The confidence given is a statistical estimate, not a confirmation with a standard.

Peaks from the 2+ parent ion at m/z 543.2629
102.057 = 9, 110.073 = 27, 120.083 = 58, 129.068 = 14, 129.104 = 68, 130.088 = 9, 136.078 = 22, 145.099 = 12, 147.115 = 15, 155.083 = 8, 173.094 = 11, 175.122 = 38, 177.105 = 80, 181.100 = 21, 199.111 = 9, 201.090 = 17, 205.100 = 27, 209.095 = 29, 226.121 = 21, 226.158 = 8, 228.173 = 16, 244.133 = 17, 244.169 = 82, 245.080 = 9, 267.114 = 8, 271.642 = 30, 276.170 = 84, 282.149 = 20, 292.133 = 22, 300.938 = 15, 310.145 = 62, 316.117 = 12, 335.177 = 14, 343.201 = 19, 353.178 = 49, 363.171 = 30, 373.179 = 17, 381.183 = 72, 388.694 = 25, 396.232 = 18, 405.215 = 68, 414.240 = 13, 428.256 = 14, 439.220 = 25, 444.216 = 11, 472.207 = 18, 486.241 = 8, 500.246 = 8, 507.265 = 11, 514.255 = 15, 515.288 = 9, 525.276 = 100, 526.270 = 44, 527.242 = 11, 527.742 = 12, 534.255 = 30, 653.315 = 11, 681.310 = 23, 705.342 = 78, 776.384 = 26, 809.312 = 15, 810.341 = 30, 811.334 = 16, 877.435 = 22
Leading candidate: [Gln->pyro-Glu]-QPTAYHETR (99%)
Modified residues: cyclisation to pyroglutamate on the N-terminus | Molecular formula: C47H68N14O16 | Calculated monoisotopic mass: 1084.4938 Da | Bond coverage: 7 of 8 | Measured neutral mass: 1084.511 Da | Residues the ladder does not order: Q1-P2
Peak annotations: 175.122 (y1), 276.170 (y2), 405.215 (y3), 271.642 (y4++), 705.342 (y5), 353.178 (y5++), 776.384 (y6), 388.694 (y6++), 877.435 (y7), 439.220 (y7++), 209.095 (b2), 310.145 (b3), 381.183 (b4), 681.310 (b6), 292.133 (b3-H2O), 363.171 (b4-H2O), 181.100 (a2), 282.149 (a3), 653.315 (a6), 534.255 (p-H2O++), 145.099 (internal-TA-CO), 155.083 (internal-TA-H2O), 173.094 (internal-TA), 199.111 (internal-PT), 267.114 (internal-HE), 102.057 (immonium E), 110.073 (immonium H), 136.078 (immonium Y)

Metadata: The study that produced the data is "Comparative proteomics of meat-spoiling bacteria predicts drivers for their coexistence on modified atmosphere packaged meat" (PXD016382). Proteolysis was carried out with trypsin. Fragmentation by HCD; spectra measured on Q Exactive HF-X.